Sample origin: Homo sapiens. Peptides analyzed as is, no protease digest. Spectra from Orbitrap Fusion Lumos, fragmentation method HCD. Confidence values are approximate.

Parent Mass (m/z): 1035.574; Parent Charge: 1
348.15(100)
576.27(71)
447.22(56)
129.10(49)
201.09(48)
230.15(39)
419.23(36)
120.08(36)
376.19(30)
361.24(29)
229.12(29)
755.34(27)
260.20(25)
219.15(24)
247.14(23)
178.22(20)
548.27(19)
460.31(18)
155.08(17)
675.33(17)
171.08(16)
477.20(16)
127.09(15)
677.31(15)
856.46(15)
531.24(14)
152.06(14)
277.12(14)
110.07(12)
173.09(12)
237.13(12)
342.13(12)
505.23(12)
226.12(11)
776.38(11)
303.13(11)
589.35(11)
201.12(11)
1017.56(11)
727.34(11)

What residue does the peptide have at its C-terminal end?
Leucine or isoleucine (L/I).

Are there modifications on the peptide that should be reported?
No, none to report.

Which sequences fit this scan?
AEFVEVTKL
Conf.: 99%
Alternative assignments: none close

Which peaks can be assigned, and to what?
- y2, 260.20
- y3, 361.24
- y4, 460.31
- y5, 589.35
- b2, 201.09
- b3, 348.15
- b4, 447.22
- b5, 576.27
- b6, 675.33
- b7, 776.38
- a2, 173.09
- a4, 419.23
- a5, 548.27
- precursor-H2O, 1017.56
- int(VT), 201.12
- int(FV-CO), 219.15
- int(VE), 229.12
- int(TK), 230.15
- int(FV), 247.14
- int(EF), 277.12
- int(EFV), 376.19
- int(EFVE), 505.23
- Imm-F, 120.08